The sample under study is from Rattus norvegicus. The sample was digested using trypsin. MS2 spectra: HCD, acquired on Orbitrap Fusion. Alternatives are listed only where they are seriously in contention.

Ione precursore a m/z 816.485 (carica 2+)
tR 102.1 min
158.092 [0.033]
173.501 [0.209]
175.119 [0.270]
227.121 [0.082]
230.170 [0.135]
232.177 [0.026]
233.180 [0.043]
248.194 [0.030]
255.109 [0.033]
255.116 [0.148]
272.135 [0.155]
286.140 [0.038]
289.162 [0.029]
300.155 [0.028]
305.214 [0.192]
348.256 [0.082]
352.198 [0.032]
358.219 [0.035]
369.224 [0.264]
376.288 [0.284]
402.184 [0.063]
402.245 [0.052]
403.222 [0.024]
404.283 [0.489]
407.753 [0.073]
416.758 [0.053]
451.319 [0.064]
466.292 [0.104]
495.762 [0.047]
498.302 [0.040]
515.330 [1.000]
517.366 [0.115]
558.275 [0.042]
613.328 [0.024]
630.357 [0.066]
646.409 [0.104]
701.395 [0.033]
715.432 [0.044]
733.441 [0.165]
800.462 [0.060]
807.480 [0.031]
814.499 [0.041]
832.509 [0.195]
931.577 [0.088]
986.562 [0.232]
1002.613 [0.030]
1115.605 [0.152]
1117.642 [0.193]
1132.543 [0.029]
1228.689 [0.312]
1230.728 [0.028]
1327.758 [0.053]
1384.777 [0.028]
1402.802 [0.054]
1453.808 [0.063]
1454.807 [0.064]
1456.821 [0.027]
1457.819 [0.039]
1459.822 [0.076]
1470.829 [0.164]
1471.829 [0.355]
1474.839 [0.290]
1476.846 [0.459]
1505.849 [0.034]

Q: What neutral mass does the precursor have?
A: It is 1630.955 Da, since (m/z − 1.00728) × 2 gives that value.

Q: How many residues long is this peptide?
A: 12 residues in total.

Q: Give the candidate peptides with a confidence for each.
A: [TMTpro]-VLESVVADLLNR, probability 0.99

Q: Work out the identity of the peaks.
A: y4 (515.330), b1 (404.283), y11 (1228.689), a1 (376.288), y1 (175.119), y9 (986.562), b5 (832.509), b8 (1117.642), intact tag (305.214), b4 (733.441), y2-NH3 (272.135), y10 (1115.605), b2 (517.366), b3 (646.409), b6 (931.577), y5 (630.357), y7 (800.462), y3 (402.245), b4-H2O (715.432), b5-H2O (814.499), y4-NH3 (498.302), internal-VAD (286.140), y1-NH3 (158.092), y6 (701.395), prec-H2O++ (807.480), b7 (1002.613), y2 (289.162), internal-ADL (300.155), b9 (1230.728), y5-NH3 (613.328)